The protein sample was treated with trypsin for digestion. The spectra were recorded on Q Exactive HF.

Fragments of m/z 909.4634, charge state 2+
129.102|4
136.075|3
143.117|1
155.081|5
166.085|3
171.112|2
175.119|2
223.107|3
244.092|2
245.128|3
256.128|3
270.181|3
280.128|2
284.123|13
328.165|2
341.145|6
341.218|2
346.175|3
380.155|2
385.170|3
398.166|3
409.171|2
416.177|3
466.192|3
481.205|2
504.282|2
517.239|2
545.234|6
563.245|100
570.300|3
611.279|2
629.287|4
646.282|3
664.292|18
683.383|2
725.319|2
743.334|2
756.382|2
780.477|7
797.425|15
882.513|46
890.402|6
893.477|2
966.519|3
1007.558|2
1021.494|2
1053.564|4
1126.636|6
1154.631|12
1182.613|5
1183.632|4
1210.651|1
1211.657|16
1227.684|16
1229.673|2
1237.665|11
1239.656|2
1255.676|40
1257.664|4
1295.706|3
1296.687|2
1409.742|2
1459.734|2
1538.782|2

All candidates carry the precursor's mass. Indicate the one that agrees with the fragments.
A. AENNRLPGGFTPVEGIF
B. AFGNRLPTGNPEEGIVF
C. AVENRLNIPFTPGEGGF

Pick C, AVENRLNIPFTPGEGGF. The b and y ions that match come to 1 for A, 1 for B and 18 for C.

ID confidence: 99%
Explained peaks:
* 166.085 = y1
* 223.107 = y2
* 280.128 = y3
* 409.171 = y4
* 466.192 = y5
* 563.245 = y6
* 664.292 = y7
* 1021.494 = y10
* 171.112 = b2
* 570.300 = b5
* 683.383 = b6
* 797.425 = b7
* 1007.558 = b9
* 504.282 = b9^2+
* 1154.631 = b10
* 1255.676 = b11
* 1409.742 = b13
* 1538.782 = b14
* 545.234 = y6-H2O
* 646.282 = y7-H2O
* 890.402 = y9-H2O
* 893.477 = b8-NH3
* 1237.665 = b11-H2O
* 143.117 = a2
* 1126.636 = a10
* 1227.684 = a11
* 155.081 = int. PG
* 244.092 = int. EN
* 245.128 = int. PF
* 256.128 = int. TPG
* 284.123 = int. PGE
* 328.165 = int. PFT-H2O
* 341.145 = int. PGEG
* 341.218 = int. LNI
* 346.175 = int. PFT
* 385.170 = int. TPGE
* 398.166 = int. PGEGG
* 629.287 = int. PFTPGE